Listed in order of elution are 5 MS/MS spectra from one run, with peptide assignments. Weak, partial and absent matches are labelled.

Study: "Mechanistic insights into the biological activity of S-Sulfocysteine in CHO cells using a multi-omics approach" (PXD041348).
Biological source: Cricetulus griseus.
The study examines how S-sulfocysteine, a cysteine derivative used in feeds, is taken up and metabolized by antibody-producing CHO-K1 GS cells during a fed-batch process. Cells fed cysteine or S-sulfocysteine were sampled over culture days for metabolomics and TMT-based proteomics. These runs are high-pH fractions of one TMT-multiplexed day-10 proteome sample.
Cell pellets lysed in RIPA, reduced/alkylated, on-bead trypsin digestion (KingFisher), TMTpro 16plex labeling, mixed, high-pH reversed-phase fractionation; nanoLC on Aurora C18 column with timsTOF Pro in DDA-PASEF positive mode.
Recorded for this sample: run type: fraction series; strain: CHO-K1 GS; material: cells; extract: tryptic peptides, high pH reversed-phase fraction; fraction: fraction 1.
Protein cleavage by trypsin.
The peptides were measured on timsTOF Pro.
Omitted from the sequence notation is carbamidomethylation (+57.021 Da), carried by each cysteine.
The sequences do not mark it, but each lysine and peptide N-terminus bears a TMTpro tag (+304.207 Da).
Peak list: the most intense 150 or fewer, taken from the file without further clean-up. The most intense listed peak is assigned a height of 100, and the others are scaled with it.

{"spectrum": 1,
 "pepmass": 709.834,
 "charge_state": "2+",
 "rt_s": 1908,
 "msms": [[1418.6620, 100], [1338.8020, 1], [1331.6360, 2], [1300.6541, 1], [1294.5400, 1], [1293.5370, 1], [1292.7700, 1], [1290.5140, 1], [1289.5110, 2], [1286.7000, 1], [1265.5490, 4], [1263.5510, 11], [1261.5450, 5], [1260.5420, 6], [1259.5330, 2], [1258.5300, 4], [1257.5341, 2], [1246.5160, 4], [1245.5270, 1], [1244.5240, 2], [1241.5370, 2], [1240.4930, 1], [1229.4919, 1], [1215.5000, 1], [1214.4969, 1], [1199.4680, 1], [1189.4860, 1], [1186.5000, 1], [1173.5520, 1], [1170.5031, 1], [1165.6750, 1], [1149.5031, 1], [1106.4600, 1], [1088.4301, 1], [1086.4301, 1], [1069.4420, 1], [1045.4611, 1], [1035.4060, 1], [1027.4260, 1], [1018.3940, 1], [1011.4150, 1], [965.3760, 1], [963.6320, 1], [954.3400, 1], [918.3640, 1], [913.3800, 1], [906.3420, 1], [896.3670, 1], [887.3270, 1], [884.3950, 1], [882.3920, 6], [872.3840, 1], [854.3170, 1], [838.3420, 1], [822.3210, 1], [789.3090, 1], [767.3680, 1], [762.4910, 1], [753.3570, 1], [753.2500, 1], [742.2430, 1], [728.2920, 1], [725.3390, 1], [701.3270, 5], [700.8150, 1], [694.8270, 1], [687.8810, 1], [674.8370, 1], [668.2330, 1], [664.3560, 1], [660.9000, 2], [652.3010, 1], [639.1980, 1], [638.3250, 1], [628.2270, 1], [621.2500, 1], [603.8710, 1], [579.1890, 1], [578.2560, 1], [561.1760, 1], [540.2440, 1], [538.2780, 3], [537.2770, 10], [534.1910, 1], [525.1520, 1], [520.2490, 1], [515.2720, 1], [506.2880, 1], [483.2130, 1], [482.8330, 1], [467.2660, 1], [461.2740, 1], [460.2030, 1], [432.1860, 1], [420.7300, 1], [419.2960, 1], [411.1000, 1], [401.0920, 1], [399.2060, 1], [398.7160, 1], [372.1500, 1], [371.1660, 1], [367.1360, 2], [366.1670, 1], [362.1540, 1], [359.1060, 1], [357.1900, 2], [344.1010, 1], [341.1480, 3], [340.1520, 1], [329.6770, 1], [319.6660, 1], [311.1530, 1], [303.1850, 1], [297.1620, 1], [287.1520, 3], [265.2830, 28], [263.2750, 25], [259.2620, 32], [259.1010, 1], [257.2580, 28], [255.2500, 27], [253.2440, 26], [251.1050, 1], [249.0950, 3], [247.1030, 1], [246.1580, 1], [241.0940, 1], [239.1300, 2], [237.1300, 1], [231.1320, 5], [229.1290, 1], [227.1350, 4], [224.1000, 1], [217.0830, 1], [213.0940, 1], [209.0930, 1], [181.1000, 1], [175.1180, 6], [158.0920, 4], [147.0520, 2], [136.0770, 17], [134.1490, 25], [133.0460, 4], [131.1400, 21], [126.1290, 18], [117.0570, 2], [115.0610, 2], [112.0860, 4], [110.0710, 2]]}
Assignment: SNCTDYQAR (0.85); another sequence or form (0.15)
Identified fragments: R-NH3 immonium at 112.0860; reporter ion at 126.1290; reporter ion at 131.1400; reporter ion at 134.1490; Y immonium at 136.0770; y1-NH3 at 158.0920; y1 at 175.1180; y2-NH3 at 229.1290; y2 at 246.1580; y3-NH3 at 357.1900; b2 at 506.2880; y4-NH3 at 520.2490; y4 at 537.2770; y4 13C at 538.2780; a3 at 638.3250; y5 at 652.3010; p-NH3^2+ at 701.3270; y6 at 753.3570; b4 at 767.3680; b5 at 882.3920; y7 at 913.3800; y8 at 1027.4260; b6 at 1045.4611; p at 1418.6620

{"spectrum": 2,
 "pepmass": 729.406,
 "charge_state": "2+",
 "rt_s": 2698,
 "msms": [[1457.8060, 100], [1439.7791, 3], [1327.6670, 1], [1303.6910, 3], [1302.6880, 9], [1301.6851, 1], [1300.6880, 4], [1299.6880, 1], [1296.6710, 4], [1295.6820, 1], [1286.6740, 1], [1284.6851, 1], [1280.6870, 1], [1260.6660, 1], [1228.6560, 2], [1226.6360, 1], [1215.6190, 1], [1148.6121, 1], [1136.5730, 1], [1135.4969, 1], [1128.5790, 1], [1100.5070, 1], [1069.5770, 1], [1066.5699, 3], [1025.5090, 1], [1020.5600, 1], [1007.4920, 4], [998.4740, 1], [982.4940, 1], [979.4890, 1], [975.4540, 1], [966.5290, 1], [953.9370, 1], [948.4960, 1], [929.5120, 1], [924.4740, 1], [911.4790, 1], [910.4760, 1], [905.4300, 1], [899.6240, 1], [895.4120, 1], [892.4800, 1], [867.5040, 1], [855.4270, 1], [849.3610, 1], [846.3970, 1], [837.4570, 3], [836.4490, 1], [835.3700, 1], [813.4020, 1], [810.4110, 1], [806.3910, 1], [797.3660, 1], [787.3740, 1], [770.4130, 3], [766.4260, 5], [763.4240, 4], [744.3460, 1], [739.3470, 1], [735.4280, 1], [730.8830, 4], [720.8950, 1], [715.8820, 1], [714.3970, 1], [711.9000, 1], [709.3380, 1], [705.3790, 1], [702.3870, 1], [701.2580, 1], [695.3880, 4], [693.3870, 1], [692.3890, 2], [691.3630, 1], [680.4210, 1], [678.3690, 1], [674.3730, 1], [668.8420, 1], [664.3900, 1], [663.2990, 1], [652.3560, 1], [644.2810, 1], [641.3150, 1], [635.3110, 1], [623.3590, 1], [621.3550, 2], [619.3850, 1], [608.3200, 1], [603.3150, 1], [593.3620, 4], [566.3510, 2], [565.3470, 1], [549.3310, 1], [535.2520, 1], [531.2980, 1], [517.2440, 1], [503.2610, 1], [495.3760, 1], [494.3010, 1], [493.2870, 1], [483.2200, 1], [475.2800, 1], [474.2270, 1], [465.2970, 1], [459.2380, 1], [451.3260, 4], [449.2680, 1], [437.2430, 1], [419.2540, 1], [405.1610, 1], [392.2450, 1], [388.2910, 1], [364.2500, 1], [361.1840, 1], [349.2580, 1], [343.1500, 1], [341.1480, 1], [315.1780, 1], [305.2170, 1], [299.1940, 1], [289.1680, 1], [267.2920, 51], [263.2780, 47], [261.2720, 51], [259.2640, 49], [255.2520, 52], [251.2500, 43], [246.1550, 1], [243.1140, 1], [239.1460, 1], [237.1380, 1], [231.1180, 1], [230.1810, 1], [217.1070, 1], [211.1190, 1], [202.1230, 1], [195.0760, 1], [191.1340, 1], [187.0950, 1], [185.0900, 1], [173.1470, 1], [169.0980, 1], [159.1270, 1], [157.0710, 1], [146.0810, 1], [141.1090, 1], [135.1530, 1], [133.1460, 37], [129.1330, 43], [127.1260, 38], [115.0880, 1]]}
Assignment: STQAAEDK (0.90)
Identified fragments: reporter ion at 127.1260; reporter ion at 129.1330; reporter ion at 133.1460; reporter ion at 135.1530; a1 at 364.2500; b1 at 392.2450; y1 at 451.3260; a2 at 465.2970; b2-H2O at 475.2800; b2 at 493.2870; y2 at 566.3510; a3 at 593.3620; b3 at 621.3550; a4 at 664.3900; b4-H2O at 674.3730; y3-NH3 at 678.3690; b4 at 692.3890; b4 13C at 693.3870; y3 at 695.3880; p-NH3^2+ at 720.8950; a5 at 735.4280; b5 at 763.4240; y4 at 766.4260; y5 at 837.4570; b6 at 892.4800; y6-NH3 at 948.4960; b7 at 1007.4920; y7 at 1066.5699; p at 1457.8060

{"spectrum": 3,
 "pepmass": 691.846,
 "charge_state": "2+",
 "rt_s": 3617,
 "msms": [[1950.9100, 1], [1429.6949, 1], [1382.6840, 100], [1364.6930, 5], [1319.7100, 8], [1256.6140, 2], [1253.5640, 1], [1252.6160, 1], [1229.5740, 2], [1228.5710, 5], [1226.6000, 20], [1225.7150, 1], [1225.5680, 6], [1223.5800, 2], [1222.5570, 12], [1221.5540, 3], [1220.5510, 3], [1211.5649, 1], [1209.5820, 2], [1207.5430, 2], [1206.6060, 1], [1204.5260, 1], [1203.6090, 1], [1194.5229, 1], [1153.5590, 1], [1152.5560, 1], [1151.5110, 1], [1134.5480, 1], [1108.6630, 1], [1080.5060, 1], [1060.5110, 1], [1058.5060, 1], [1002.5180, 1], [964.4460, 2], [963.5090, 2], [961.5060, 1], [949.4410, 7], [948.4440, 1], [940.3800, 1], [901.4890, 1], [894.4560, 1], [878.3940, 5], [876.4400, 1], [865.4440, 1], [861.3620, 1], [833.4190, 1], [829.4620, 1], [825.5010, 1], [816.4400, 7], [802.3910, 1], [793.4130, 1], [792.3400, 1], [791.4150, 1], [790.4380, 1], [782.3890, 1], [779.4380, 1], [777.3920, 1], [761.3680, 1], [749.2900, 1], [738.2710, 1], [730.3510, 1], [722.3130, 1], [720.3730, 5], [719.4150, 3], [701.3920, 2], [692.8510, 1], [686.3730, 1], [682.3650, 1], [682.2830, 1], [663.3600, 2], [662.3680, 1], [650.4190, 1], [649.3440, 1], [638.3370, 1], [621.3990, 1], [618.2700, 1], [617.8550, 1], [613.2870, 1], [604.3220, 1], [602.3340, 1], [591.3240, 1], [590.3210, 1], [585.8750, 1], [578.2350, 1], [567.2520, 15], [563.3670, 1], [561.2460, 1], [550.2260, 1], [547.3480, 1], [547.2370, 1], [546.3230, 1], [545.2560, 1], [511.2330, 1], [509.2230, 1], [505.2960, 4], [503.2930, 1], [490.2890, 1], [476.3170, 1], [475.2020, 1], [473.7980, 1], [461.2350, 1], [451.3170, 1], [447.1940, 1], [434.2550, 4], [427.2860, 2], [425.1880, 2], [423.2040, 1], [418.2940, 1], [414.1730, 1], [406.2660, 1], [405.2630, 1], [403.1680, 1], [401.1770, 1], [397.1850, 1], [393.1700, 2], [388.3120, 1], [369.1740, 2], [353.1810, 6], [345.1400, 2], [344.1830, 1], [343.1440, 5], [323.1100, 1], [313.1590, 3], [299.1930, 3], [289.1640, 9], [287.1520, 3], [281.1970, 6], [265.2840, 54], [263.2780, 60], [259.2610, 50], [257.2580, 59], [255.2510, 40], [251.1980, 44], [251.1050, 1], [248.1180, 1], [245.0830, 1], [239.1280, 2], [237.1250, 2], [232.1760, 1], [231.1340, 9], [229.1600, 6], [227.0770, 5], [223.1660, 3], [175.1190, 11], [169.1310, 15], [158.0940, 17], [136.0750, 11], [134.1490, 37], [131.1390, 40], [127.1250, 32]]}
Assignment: EAPVDYDGGR (0.70); another sequence or form (0.30)
Identified fragments: reporter ion at 127.1250; reporter ion at 131.1390; reporter ion at 134.1490; Y immonium at 136.0750; y1-NH3 at 158.0940; y1 at 175.1190; y3 at 289.1640; b1 at 434.2550; b2 at 505.2960; y5-NH3 at 550.2260; y5 at 567.2520; y6 at 682.2830; b5 at 816.4400; y8-NH3 at 861.3620; y8 at 878.3940; y9 at 949.4410; b6-H2O at 961.5060; p at 1382.6840

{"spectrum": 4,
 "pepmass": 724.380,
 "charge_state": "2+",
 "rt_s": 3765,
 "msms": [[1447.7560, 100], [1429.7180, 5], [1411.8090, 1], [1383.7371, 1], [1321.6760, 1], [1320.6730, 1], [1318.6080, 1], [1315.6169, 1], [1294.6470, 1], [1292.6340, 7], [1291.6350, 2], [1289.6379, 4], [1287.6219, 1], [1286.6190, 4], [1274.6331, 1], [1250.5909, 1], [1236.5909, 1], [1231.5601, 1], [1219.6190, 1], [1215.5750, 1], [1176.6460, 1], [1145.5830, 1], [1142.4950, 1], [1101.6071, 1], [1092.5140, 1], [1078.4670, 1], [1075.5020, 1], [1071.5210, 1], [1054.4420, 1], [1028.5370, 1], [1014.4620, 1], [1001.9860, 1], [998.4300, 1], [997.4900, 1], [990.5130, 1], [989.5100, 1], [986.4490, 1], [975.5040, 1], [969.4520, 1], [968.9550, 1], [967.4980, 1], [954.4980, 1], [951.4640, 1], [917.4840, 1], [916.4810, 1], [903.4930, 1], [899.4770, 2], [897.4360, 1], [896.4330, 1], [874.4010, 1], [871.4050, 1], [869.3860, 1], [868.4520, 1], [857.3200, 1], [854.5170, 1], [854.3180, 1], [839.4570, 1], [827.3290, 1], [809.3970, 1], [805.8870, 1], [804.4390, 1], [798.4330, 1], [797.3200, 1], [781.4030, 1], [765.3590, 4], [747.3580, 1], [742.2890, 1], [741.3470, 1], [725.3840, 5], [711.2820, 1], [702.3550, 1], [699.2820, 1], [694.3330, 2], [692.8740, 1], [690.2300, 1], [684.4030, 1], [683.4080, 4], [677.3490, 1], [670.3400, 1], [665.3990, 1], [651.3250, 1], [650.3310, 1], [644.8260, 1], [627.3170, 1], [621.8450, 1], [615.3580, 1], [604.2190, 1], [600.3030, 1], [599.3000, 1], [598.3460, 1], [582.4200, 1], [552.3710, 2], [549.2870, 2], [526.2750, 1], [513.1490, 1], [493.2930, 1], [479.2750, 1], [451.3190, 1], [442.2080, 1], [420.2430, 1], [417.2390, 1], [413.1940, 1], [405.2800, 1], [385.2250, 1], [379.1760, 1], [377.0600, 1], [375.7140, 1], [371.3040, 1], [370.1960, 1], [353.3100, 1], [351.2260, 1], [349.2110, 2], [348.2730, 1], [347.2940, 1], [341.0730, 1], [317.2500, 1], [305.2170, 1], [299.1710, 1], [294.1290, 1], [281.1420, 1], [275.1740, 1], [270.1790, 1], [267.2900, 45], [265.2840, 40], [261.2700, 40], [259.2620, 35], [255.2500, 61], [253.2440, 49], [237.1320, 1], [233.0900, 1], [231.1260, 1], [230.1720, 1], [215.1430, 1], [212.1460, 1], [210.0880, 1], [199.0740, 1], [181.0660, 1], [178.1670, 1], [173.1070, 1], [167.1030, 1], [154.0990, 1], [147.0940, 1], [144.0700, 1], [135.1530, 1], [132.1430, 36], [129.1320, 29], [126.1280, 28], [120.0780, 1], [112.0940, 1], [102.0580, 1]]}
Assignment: DETDMTK (0.70); another sequence or form (0.30)
Identified fragments: reporter ion at 126.1280; reporter ion at 129.1320; reporter ion at 132.1430; reporter ion at 135.1530; tag ion at 305.2170; b1 at 420.2430; y1 at 451.3190; b2 at 549.2870; y2 at 552.3710; b3 at 650.3310; y3-H2O at 665.3990; y3 at 683.4080; b4-H2O at 747.3580; b4 at 765.3590; y4-NH3 at 781.4030; y4 at 798.4330; y5 at 899.4770; y6 at 1028.5370; p at 1447.7560

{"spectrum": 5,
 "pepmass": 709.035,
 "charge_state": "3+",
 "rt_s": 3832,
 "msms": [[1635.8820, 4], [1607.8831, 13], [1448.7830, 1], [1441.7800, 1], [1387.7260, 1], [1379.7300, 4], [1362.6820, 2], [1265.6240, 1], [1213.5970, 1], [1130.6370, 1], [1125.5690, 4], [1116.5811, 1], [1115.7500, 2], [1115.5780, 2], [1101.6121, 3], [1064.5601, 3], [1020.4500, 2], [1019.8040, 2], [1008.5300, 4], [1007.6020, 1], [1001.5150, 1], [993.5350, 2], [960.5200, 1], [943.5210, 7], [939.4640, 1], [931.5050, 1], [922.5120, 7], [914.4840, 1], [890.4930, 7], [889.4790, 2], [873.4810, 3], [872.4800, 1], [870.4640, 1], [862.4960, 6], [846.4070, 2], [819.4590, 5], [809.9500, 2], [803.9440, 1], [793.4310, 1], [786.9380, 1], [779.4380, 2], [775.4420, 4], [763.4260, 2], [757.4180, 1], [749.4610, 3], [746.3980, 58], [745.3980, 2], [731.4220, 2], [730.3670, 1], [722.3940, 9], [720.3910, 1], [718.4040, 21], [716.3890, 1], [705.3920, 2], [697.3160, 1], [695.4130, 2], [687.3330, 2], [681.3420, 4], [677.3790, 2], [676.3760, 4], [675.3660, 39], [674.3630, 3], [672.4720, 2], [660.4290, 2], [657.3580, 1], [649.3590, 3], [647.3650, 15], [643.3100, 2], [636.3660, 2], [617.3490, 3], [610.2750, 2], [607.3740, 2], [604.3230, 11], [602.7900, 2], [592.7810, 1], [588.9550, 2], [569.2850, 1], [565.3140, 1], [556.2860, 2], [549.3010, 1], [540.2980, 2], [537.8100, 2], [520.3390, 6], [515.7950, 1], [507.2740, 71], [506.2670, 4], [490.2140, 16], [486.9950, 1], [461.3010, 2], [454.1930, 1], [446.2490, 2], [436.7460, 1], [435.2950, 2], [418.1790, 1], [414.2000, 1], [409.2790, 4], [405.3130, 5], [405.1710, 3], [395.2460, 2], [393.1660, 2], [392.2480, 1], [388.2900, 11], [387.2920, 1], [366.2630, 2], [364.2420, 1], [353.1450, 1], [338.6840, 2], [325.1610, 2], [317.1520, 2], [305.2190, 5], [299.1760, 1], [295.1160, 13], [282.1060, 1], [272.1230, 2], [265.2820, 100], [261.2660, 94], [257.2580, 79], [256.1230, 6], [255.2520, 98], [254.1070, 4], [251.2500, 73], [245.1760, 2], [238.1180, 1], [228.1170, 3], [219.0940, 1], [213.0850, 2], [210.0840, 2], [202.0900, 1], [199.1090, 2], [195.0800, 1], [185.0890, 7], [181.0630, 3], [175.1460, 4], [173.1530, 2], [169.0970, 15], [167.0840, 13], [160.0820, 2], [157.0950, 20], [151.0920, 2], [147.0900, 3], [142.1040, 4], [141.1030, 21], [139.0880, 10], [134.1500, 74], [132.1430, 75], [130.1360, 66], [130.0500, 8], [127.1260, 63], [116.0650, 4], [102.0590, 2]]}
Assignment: SDPAAPASDSKPSSAE (0.80); another sequence or form (0.20)
Identified fragments: reporter ion at 127.1260; y1-H2O at 130.0500; reporter ion at 130.1360; reporter ion at 132.1430; reporter ion at 134.1500; y2 at 219.0940; PSS internal at 272.1230; b1 at 392.2480; y4 at 393.1660; y5 at 490.2140; b2 at 507.2740; b3 at 604.3230; a4 at 647.3650; b4-H2O at 657.3580; b4 at 675.3660; y11-H2O^2+ at 681.3420; a5 at 718.4040; b5 at 746.3980; PASDSK internal at 890.4930; b7 at 914.4840; y6 at 922.5120; b8 at 1001.5150; y10-NH3 at 1265.6240; y11-NH3 at 1362.6820; a11 at 1607.8831; b11 at 1635.8820